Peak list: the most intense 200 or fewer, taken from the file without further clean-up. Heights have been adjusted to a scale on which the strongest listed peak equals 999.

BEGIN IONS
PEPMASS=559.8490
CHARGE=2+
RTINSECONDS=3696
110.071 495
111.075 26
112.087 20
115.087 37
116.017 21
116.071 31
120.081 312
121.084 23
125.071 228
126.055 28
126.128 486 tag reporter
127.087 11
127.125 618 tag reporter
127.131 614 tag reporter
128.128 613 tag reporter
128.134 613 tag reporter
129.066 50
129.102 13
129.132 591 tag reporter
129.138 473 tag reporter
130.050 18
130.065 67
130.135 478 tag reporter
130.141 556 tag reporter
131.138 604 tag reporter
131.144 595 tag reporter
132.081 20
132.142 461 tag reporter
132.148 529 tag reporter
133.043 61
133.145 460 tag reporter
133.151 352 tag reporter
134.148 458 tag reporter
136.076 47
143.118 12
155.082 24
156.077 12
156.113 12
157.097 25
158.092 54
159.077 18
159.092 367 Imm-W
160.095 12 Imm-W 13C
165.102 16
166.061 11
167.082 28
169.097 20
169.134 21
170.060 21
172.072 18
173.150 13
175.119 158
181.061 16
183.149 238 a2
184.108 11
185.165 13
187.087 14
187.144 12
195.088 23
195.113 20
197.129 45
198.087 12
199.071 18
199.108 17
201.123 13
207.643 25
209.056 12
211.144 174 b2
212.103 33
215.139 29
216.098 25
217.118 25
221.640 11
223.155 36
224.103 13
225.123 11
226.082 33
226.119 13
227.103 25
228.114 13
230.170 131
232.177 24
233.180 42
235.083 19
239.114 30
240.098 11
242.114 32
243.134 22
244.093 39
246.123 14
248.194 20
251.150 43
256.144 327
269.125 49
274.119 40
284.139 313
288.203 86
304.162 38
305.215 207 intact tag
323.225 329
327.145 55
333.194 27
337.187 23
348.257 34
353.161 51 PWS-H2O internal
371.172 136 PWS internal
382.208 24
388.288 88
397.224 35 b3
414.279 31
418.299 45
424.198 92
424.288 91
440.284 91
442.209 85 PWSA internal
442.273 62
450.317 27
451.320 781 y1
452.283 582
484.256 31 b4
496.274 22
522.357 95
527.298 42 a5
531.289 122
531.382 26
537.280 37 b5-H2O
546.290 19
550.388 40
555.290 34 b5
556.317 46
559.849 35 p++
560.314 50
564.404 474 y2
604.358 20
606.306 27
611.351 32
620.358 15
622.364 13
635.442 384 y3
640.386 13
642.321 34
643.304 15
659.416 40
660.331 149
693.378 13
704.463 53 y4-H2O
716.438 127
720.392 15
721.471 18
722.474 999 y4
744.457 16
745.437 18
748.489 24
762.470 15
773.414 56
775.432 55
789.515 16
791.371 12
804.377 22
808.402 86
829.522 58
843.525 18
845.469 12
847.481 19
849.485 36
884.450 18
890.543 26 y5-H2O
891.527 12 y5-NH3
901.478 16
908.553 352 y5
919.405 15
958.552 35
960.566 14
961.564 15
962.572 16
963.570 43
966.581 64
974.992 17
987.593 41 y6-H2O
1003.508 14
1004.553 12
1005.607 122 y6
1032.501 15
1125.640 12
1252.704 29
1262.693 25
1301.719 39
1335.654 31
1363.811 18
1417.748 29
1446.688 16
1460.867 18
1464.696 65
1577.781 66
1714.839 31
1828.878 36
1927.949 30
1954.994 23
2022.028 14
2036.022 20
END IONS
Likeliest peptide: IPWSALK(tmtpro), confident, 99%
Modifications: a TMTpro tag on K7 | Formula: C48[13C]7H88N10[15N]2O12 | Matched intensity: 64% | From protein: Cytoplasmic dynein 1 heavy chain 1 (Dync1h1, P38650) | Order not shown by the fragments: none

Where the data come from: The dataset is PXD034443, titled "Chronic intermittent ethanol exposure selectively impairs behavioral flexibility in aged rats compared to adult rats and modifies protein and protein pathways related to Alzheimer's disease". Organism of origin: Rattus norvegicus. Sample conditions: material: hippocampus; time: young adult (8 weeks old at start); tmt mix: ethanol gavage and water gavage rats; fraction: 13. Protease for the digest: trypsin. Tandem mass spectra were obtained on Q Exactive HF.